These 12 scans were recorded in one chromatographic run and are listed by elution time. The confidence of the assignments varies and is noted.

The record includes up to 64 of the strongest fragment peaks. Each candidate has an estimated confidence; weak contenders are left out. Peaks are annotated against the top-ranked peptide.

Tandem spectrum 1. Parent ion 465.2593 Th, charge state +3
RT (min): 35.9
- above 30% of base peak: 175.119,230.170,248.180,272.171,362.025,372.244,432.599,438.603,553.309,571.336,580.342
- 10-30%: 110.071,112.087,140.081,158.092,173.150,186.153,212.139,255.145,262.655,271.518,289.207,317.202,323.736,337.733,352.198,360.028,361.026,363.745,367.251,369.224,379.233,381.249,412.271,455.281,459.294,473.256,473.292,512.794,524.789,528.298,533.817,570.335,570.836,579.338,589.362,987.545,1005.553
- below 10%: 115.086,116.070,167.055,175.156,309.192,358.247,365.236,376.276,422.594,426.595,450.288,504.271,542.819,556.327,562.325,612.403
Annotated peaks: [(112.087, "R-17 immonium"), (158.092, "y1-17"), (175.119, "y1"), (230.170, "tag ion"), (255.145, "y2-17"), (272.171, "y2"), (289.207, "a1"), (317.202, "b1"), (337.733, "b2^2+"), (352.198, "y3-17"), (369.224, "y3"), (372.244, "b3-98^2+"), (432.599, "precursor-98^3+"), (504.271, "b5-18^2+"), (553.309, "y5")]
Top hit: (+229.16)-SK(+229.16)S(+79.97)PSPPR - confident
Chemical formula: C52[13C]8H103N14[15N]2O19P | Calculated monoisotopic mass: 1392.7532 Da | Precursor mass error: +2.0 ppm | Residues whose order the peaks leave open: P4-S5

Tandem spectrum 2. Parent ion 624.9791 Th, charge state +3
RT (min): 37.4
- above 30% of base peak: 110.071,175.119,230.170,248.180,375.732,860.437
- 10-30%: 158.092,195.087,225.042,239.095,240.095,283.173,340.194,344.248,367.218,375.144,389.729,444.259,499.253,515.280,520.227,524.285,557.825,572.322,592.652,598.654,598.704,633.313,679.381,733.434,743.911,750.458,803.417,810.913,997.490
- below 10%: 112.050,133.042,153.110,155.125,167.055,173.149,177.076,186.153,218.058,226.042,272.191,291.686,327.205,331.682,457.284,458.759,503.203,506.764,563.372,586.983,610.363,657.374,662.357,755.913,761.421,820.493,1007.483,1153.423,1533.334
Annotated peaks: [(110.071, "H immonium"), (133.042, "C(cam) immonium"), (158.092, "y1-17"), (175.119, "y1"), (195.087, "int. HG"), (218.058, "int. GC(+57.02)"), (230.170, "tag ion"), (340.194, "b4-98^2+"), (375.144, "y3-17"), (389.729, "b5-98^2+"), (499.253, "y10^2+"), (503.203, "y5-17"), (515.280, "b8-98^2+"), (520.227, "y5"), (610.363, "b3"), (633.313, "y6"), (679.381, "b4-98"), (803.417, "y8"), (860.437, "y9"), (997.490, "y10")]
Top hit: (+229.16)-RSHS(+79.97)VHGGLLGAGC(+57.02)R - fairly confident
Chemical formula: C71[13C]4H127N27[15N]O24PS | Calculated monoisotopic mass: 1871.9141 Da | Precursor mass error: +0.7 ppm | Residues whose order the peaks leave open: R1-H3, S4-V5, G8-L9, G11-C14

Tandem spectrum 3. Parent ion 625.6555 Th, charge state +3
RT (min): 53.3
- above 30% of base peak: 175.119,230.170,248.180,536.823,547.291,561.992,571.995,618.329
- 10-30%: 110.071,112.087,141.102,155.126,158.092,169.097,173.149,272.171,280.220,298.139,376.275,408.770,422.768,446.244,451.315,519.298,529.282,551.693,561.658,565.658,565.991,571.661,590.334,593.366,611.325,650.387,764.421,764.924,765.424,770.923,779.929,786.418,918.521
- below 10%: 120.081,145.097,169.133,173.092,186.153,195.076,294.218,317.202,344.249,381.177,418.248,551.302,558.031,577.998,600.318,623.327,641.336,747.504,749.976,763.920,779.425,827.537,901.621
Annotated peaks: [(112.087, "R-17 immonium"), (158.092, "y1-17"), (175.119, "y1"), (230.170, "tag ion"), (294.218, "b1^2+"), (422.768, "b3^2+"), (536.823, "b5^2+"), (593.366, "b6^2+"), (650.387, "b7^2+")]
Top hit: (+229.16)-K(+229.16)QELDLNS(+79.97)SM(+15.99)R - doubtful / (+229.16)-K(+229.16)QELDLNSS(+79.97)M(+15.99)R - doubtful

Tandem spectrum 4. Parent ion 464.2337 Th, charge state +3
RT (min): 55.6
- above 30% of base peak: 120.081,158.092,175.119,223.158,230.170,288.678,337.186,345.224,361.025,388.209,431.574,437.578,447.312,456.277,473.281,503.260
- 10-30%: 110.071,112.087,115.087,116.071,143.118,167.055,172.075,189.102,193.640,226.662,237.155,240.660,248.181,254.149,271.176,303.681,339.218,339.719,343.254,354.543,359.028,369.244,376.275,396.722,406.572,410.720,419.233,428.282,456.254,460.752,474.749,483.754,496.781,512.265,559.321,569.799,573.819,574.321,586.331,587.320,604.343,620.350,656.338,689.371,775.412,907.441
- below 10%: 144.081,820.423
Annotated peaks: [(112.087, "R-17 immonium"), (120.081, "F immonium"), (158.092, "y1-17"), (175.119, "y1"), (193.640, "b1^2+"), (230.170, "tag ion"), (237.155, "b2^2+"), (271.176, "y2-17"), (337.186, "b4-98^2+"), (345.224, "y3"), (410.720, "b5-98^2+"), (431.574, "precursor-98^3+"), (456.254, "y4-17"), (456.277, "b2-17"), (473.281, "y4"), (474.749, "b6-98^2+"), (503.260, "b7-98^2+"), (586.331, "b3-18"), (587.320, "b3-17"), (604.343, "b3"), (620.350, "y5"), (689.371, "y6-98"), (907.441, "y8-98")]
Top hit: (+229.16)-RSMS(+79.97)FQGIR - confident
Chemical formula: C53[13C]4H97N17[15N]O18PS | Calculated monoisotopic mass: 1389.6791 Da | Precursor mass error: +0.1 ppm | Residues whose order the peaks leave open: G7-I8

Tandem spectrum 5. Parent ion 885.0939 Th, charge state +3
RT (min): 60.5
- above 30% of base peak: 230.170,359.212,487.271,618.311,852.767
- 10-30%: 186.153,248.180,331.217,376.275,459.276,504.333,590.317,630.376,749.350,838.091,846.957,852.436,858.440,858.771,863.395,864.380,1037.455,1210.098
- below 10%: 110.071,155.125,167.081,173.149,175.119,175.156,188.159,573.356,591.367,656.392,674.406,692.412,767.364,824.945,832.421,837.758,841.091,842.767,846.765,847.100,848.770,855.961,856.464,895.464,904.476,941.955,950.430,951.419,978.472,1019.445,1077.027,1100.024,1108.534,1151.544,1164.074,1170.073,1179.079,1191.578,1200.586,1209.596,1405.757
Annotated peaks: [(230.170, "tag ion"), (331.217, "a1"), (359.212, "b1"), (376.275, "y1"), (459.276, "a2"), (487.271, "b2"), (504.333, "y2"), (573.356, "y3-18"), (590.317, "a3"), (591.367, "y3"), (618.311, "b3"), (674.406, "y4-18"), (692.412, "y4"), (749.350, "b4"), (846.957, "y15-98^2+"), (852.436, "y14^2+"), (863.395, "b5"), (950.430, "b6"), (1019.445, "b7-18"), (1037.455, "b7"), (1405.757, "y12-98")]
Top hit: (+229.16)-EQMMNSSISSGSGS(+79.97)LRTSQK(+229.16) - doubtful / (+229.16)-EQMMNSSIS(+79.97)SGSGSLRTSQK(+229.16) - doubtful / (+229.16)-EQMMNSSISSGS(+79.97)GSLRTSQK(+229.16) - doubtful / (+229.16)-EQMMNSSISS(+79.97)GSGSLRTSQK(+229.16) - doubtful

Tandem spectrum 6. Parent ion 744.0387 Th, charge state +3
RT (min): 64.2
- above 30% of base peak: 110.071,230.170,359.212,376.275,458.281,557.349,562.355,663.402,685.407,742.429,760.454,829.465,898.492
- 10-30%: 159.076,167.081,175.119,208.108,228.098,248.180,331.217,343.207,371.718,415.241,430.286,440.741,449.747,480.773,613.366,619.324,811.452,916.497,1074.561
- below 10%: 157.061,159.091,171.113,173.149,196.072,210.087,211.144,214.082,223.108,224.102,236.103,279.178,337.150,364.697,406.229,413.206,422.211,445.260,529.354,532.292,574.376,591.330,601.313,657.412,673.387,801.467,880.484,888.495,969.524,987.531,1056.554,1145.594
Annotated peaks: [(159.076, "int. SA"), (159.091, "W immonium"), (230.170, "tag ion"), (331.217, "a1"), (359.212, "b1"), (376.275, "y1"), (415.241, "y5-98^2+"), (430.286, "a2"), (458.281, "b2"), (529.354, "a3"), (557.349, "b3"), (562.355, "y2"), (657.412, "a4"), (663.402, "y3"), (685.407, "b4"), (742.429, "b5"), (760.454, "y4"), (801.467, "a6"), (811.452, "b6-18"), (829.465, "b6"), (888.495, "a7"), (916.497, "b7"), (969.524, "b8-18"), (987.531, "b8"), (1056.554, "b9-18"), (1074.561, "b9"), (1145.594, "b10")]
Top hit: (+229.16)-EVVQGSSASAASS(+79.97)PTWK(+229.16) - leaning / (+229.16)-EVVQGSSASAAS(+79.97)SPTWK(+229.16) - doubtful

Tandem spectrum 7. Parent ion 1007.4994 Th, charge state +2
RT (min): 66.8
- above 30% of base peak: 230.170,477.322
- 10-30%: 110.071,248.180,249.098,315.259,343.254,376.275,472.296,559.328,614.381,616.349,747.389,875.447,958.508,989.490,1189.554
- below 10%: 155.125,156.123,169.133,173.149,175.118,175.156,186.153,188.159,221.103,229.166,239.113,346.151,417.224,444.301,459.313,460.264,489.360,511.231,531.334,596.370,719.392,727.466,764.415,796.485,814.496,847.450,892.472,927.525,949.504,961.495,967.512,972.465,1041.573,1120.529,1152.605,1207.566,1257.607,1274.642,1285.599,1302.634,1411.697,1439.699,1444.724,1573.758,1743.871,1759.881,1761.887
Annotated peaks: [(110.071, "H immonium"), (221.103, "int. HT-18"), (230.170, "tag ion"), (239.113, "int. HT"), (315.259, "a1"), (343.254, "b1"), (376.275, "y1"), (444.301, "a2"), (459.313, "y2-18"), (472.296, "b2"), (477.322, "y2"), (531.334, "a3"), (559.328, "b3"), (596.370, "y3-18"), (614.381, "y3"), (616.349, "b4"), (719.392, "a5"), (727.466, "y4"), (747.389, "b5"), (796.485, "y5-98"), (847.450, "a6"), (875.447, "b6"), (927.525, "y6-98"), (958.508, "precursor-98^2+"), (961.495, "a7"), (972.465, "b7-17"), (989.490, "b7"), (1041.573, "y7-98"), (1120.529, "b8"), (1189.554, "b9-98"), (1302.634, "b10-98"), (1439.699, "b11-98"), (1444.724, "y11-98"), (1573.758, "y12-98")]
Top hit: (+229.16)-LESGMQNMS(+79.97)IHTK(+229.16) - confident
Chemical formula: C76[13C]8H143N20[15N]2O28PS2 | Calculated monoisotopic mass: 2012.9830 Da | Precursor mass error: +0.6 ppm | Residues whose order the peaks leave open: none

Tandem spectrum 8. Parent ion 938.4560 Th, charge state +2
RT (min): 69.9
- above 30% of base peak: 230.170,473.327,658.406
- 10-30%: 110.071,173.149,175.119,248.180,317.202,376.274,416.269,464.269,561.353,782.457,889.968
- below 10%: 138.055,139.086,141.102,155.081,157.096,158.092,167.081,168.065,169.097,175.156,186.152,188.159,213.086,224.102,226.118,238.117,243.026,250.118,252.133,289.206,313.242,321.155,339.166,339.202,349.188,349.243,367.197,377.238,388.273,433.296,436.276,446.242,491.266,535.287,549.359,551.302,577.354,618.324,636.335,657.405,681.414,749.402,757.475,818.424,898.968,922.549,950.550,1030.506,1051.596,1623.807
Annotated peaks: [(230.170, "tag ion"), (349.243, "a1"), (376.274, "y1"), (377.238, "b1"), (436.276, "a2"), (464.269, "b2"), (473.327, "y2"), (549.359, "a3"), (577.354, "b3"), (749.402, "b5"), (818.424, "b6-98"), (1030.506, "b8-98")]
Top hit: (+229.16)-FSIGDS(+79.97)PDSSTPK(+229.16) - leaning / (+229.16)-FSIGDSPDSST(+79.97)PK(+229.16) - doubtful

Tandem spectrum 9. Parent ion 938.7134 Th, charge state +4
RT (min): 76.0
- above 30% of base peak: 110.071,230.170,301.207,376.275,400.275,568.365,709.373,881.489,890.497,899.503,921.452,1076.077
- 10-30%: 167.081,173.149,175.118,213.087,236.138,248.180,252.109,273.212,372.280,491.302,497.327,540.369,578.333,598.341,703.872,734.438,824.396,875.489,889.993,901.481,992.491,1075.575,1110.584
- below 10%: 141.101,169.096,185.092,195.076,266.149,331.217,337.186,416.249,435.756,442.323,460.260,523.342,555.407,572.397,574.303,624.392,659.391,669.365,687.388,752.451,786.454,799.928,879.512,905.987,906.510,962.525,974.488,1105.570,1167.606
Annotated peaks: [(110.071, "H immonium"), (141.101, "int. PA-28"), (167.081, "int. PS-18"), (169.096, "int. PA"), (185.092, "int. PS"), (213.087, "int. PD"), (230.170, "tag ion"), (252.109, "int. HN"), (266.149, "int. PAP"), (273.212, "a1"), (301.207, "b1"), (337.186, "int. PPAA"), (372.280, "a2"), (376.275, "y1"), (400.275, "b2"), (491.302, "y2"), (497.327, "b3"), (540.369, "a4"), (568.365, "b4"), (578.333, "y3"), (669.365, "b12-98^2+"), (709.373, "y4"), (734.438, "b6-18"), (752.451, "b6"), (824.396, "y5"), (905.987, "y16^2+"), (921.452, "y6"), (962.525, "y17^2+"), (974.488, "y7-18"), (992.491, "y7"), (1075.575, "y19^2+"), (1076.077, "y19^2+ iso1"), (1105.570, "y8")]
Top hit: (+229.16)-AVPAPSPGPT(+79.97)HNS(+79.97)PELGRPPAAGVLAPDMSDK(+229.16) - tentative / (+229.16)-AVPAPS(+79.97)PGPTHNS(+79.97)PELGRPPAAGVLAPDMSDK(+229.16) - tentative

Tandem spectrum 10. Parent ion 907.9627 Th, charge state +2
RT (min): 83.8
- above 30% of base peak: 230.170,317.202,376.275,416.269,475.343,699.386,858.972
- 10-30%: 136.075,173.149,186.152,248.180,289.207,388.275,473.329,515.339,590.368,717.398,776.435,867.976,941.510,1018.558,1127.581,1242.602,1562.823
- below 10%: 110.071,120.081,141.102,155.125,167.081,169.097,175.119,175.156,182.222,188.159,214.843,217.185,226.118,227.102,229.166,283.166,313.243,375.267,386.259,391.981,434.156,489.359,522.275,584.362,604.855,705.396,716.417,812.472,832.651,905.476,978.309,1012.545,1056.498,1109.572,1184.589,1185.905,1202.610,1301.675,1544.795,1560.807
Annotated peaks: [(230.170, "tag ion"), (289.207, "a1"), (317.202, "b1"), (376.275, "y1"), (388.275, "a2"), (416.269, "b2"), (475.343, "y2"), (515.339, "b3"), (584.362, "b4-98"), (590.368, "y3"), (699.386, "b5-98"), (705.396, "y4"), (776.435, "y5"), (812.472, "b6-98"), (858.972, "precursor-98^2+"), (905.476, "y6"), (941.510, "b7-98"), (1012.545, "b8-98"), (1018.558, "y7"), (1127.581, "b9-98"), (1202.610, "y9-98"), (1242.602, "b10-98"), (1301.675, "y10-98")]
Top hit: (+229.16)-SVVS(+79.97)DLEADDVK(+229.16) - confident
Chemical formula: C69[13C]8H130N15[15N]2O30P | Calculated monoisotopic mass: 1813.9116 Da | Precursor mass error: -0.4 ppm | Residues whose order the peaks leave open: S4-D5

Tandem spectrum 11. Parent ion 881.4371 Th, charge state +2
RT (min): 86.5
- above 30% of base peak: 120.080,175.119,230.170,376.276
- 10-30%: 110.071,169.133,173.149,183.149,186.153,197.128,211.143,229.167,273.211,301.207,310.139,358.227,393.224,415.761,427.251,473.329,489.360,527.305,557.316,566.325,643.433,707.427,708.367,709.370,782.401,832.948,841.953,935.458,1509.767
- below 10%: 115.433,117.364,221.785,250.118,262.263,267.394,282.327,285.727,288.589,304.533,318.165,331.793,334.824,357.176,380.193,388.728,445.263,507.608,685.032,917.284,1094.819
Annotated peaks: [(120.080, "F immonium"), (175.119, "y1"), (230.170, "tag ion"), (273.211, "a1"), (301.207, "b1"), (358.227, "b2"), (393.224, "y3"), (427.251, "b3-18"), (445.263, "b3"), (708.367, "y6")]
Top hit: (+229.16)-AGSIS(+79.97)TLDSLDFAR - tentative / (+229.16)-AGSIST(+79.97)LDSLDFAR - doubtful / (+229.16)-AGS(+79.97)ISTLDSLDFAR - doubtful

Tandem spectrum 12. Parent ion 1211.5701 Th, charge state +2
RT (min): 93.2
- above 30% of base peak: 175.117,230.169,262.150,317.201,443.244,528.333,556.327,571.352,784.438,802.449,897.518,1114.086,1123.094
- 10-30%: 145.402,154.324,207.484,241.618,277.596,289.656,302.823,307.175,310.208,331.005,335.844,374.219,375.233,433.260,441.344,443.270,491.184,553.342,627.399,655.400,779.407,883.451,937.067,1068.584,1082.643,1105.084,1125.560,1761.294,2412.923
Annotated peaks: [(175.117, "y1"), (230.169, "tag ion"), (262.150, "y2"), (310.208, "int. PVL"), (317.201, "b1"), (374.219, "b2"), (375.233, "y3"), (443.244, "b3-98"), (553.342, "y5-18"), (556.327, "b4-98"), (571.352, "y5"), (655.400, "b5-98"), (784.438, "b6-98"), (897.518, "b7-98")]
Top hit: (+229.16)-SGS(+79.97)IVELIAGGGSSC(+57.02)S(+79.97)PVLSR - leaning / (+229.16)-SGS(+79.97)IVELIAGGGSS(+79.97)C(+57.02)SPVLSR - doubtful / (+229.16)-SGS(+79.97)IVELIAGGGS(+79.97)SC(+57.02)SPVLSR - doubtful

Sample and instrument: The sample material stems from Homo sapiens. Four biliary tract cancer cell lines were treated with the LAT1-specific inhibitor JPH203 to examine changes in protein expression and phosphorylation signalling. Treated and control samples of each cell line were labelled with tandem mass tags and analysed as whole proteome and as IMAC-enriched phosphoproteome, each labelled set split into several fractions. Conditions of this sample: strain: HuCCT1; material: biliary tract cancer cells; extract: IMAC phosphopeptide enrichment. The peptides come from proteins digested with trypsin. The experiment used Q Exactive as its mass spectrometer.